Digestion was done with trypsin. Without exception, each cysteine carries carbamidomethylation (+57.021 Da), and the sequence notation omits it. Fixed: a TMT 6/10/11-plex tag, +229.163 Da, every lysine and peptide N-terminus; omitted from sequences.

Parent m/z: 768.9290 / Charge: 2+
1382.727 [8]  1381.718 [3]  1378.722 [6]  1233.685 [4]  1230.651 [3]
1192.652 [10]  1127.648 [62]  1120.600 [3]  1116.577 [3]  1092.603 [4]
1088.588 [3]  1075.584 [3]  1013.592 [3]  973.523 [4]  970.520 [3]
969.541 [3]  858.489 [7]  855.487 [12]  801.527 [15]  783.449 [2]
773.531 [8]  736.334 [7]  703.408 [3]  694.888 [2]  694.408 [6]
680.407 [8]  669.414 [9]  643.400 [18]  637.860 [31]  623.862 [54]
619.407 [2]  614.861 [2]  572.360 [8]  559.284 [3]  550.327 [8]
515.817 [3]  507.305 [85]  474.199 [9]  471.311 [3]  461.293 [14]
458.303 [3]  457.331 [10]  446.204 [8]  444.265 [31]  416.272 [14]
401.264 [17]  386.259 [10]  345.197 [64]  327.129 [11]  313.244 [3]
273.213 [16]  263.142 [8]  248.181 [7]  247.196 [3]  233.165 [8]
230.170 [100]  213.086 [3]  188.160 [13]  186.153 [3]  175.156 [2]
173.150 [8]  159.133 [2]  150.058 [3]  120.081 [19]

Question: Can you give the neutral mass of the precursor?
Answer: 1535.843 Da, calculated as (m/z − 1.00728) × 2.

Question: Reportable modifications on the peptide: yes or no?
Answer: No reportable modification.

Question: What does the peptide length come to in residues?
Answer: A total of 9 residues.

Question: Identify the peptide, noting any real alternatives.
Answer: DVKPDNFLM, 99%

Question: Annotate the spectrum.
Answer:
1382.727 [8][?]  1381.718 [3][?]  1378.722 [6][?]  1233.685 [4][?]  1230.651 [3][?]
1192.652 [10][y8]  1127.648 [62][b6]  1120.600 [3][?]  1116.577 [3][?]  1092.603 [4][?]
1088.588 [3][?]  1075.584 [3][y7-H2O]  1013.592 [3][b5]  973.523 [4][?]  970.520 [3][?]
969.541 [3][?]  858.489 [7][?]  855.487 [12][?]  801.527 [15][b3]  783.449 [2][?]
773.531 [8][a3]  736.334 [7][y6]  703.408 [3][?]  694.888 [2][?]  694.408 [6][b8 2+]
680.407 [8][?]  669.414 [9][internal VKPD]  643.400 [18][?]  637.860 [31][b7 2+]  623.862 [54][?]
619.407 [2][?]  614.861 [2][?]  572.360 [8][?]  559.284 [3][?]  550.327 [8][?]
515.817 [3][?]  507.305 [85][b5 2+]  474.199 [9][internal PDNF]  471.311 [3][?]  461.293 [14][?]
458.303 [3][?]  457.331 [10][internal VK]  446.204 [8][?]  444.265 [31][b2]  416.272 [14][a2]
401.264 [17][?]  386.259 [10][?]  345.197 [64][b1]  327.129 [11][internal PDN]  313.244 [3][?]
273.213 [16][?]  263.142 [8][y2]  248.181 [7][?]  247.196 [3][?]  233.165 [8][?]
230.170 [100][intact tag]  213.086 [3][internal PD]  188.160 [13][?]  186.153 [3][?]  175.156 [2][?]
173.150 [8][?]  159.133 [2][?]  150.058 [3][y1]  120.081 [19][imm. F]